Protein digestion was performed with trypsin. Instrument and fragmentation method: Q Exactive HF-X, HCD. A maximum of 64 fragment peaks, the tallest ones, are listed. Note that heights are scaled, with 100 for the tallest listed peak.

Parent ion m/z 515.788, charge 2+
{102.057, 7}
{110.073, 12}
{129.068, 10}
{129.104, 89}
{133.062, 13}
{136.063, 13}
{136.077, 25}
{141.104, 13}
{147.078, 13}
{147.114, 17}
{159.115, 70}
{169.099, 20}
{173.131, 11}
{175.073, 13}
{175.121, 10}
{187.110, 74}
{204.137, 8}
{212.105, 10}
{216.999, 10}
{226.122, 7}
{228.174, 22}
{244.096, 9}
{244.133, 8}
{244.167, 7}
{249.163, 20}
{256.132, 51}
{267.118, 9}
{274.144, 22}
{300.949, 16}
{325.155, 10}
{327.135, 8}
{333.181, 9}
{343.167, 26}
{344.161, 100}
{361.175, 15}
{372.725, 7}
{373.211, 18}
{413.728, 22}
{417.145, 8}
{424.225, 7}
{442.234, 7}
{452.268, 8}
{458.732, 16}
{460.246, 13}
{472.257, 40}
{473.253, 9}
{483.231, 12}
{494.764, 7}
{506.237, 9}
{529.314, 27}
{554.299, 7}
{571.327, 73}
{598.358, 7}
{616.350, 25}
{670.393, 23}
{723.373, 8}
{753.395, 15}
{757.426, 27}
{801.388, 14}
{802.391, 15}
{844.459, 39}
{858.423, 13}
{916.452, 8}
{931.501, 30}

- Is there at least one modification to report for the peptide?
  Nope.

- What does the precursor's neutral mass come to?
  1029.561 Da = 2 × (m/z − 1.00728).

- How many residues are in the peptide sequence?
  A total of 10 residues.

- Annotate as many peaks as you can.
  {"133.062": "y1+ +N", "344.161": "y3+ +PN", "472.257": "y4+ +K", "571.327": "y5+ +V", "670.393": "y6+ +V", "757.426": "y7+ +S", "844.459": "y8+ +S", "931.501": "y9+ +S", "187.110": "b2+ +VS", "274.144": "b3+ +S", "361.175": "b4+ +S", "460.246": "b5+ +V", "327.135": "y3-NH3+", "554.299": "y5-NH3+", "413.728": "y8-H2O++", "169.099": "b2-H2O+", "256.132": "b3-H2O+", "343.167": "b4-H2O+", "442.234": "b5-H2O+", "159.115": "a2+", "333.181": "a4+", "147.078": "int(SS-CO)", "175.073": "int(SS)", "212.105": "int(PN)", "228.174": "int(VK)", "373.211": "int(SSVV)"}

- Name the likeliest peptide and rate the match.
  VSSSVVKPNN [confident]